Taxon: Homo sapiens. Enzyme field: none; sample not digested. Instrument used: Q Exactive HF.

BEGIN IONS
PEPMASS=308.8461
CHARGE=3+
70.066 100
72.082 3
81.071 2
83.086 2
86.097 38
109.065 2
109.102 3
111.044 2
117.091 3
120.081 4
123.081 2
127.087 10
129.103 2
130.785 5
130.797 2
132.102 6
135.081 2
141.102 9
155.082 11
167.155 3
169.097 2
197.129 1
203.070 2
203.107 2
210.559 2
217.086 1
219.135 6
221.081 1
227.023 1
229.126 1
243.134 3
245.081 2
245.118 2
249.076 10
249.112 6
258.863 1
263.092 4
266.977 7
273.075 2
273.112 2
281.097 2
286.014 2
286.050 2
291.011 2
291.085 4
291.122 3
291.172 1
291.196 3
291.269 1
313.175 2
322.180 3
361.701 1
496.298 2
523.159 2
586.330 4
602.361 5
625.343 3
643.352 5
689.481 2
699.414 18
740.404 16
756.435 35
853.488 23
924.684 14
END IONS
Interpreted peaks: immonium P (70.066), immonium L/I (86.097), PG-CO internal (127.087), y1 (132.102), a2 (141.102), PG internal (155.082), b2 (169.097), y2-H2O (243.134), y5 (602.361), y6 (699.414), y7 (756.435), y8 (853.488)
Peptide matches:
* APGPGRKEL	high, 98%
Calculated monoisotopic mass: 923.5189 Da | Precursor error: -2.6 ppm | Bonds covered: 5 of 8 | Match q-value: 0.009 | Organism: Homo sapiens